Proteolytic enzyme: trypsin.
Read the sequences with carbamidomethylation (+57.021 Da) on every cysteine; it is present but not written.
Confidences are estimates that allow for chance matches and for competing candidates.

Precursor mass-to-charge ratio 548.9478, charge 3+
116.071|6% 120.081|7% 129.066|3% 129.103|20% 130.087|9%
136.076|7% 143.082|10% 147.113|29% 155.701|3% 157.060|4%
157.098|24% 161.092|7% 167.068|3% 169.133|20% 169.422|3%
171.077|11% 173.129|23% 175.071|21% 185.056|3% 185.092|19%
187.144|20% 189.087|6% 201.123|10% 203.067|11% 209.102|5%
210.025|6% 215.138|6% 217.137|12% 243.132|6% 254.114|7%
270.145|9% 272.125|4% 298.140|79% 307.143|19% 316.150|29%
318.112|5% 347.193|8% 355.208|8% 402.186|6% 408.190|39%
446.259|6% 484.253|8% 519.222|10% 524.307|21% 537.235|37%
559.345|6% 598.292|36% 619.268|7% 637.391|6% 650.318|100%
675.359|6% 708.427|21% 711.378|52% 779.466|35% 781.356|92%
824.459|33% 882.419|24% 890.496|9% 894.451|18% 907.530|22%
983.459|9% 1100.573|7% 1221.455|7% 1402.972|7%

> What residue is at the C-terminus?
Lysine, K.

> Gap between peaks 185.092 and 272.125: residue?
That is a gap of 87.033, so it matches serine (S) (residue mass 87.032).

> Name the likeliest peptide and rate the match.
SPSLSM[Oxidation]TTIINEHAK, probability 99%

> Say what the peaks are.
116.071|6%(unassigned) 120.081|7%(unassigned) 129.066|3%(unassigned) 129.103|20%(y1-H2O) 130.087|9%(y1-NH3)
136.076|7%(unassigned) 143.082|10%(unassigned) 147.113|29%(y1) 155.701|3%(unassigned) 157.060|4%(unassigned)
157.098|24%(a2) 161.092|7%(unassigned) 167.068|3%(unassigned) 169.133|20%(unassigned) 169.422|3%(unassigned)
171.077|11%(unassigned) 173.129|23%(unassigned) 175.071|21%(unassigned) 185.056|3%(unassigned) 185.092|19%(b2)
187.144|20%(unassigned) 189.087|6%(unassigned) 201.123|10%(y2-NH3) 203.067|11%(unassigned) 209.102|5%(unassigned)
210.025|6%(unassigned) 215.138|6%(unassigned) 217.137|12%(unassigned) 243.132|6%(unassigned) 254.114|7%(b3-H2O)
270.145|9%(unassigned) 272.125|4%(b3) 298.140|79%(unassigned) 307.143|19%(unassigned) 316.150|29%(unassigned)
318.112|5%(unassigned) 347.193|8%(y6-H2O²⁺) 355.208|8%(y3) 402.186|6%(unassigned) 408.190|39%(unassigned)
446.259|6%(unassigned) 484.253|8%(y4) 519.222|10%(unassigned) 524.307|21%(unassigned) 537.235|37%(unassigned)
559.345|6%(unassigned) 598.292|36%(y5) 619.268|7%(b6) 637.391|6%(unassigned) 650.318|100%(unassigned)
675.359|6%(unassigned) 708.427|21%(unassigned) 711.378|52%(y6) 779.466|35%(unassigned) 781.356|92%(unassigned)
824.459|33%(y7) 882.419|24%(unassigned) 890.496|9%(unassigned) 894.451|18%(unassigned) 907.530|22%(unassigned)
983.459|9%(unassigned) 1100.573|7%(unassigned) 1221.455|7%(unassigned) 1402.972|7%(unassigned)
Probably co-isolated: DSLMLETCK, charge 2, m/z 548.75; its peaks: 203.07 -> b2 | 307.14 -> y2 | 316.15 -> b3 | 408.19 -> y3 | 537.24 -> y4 | 650.32 -> y5 | 781.36 -> y6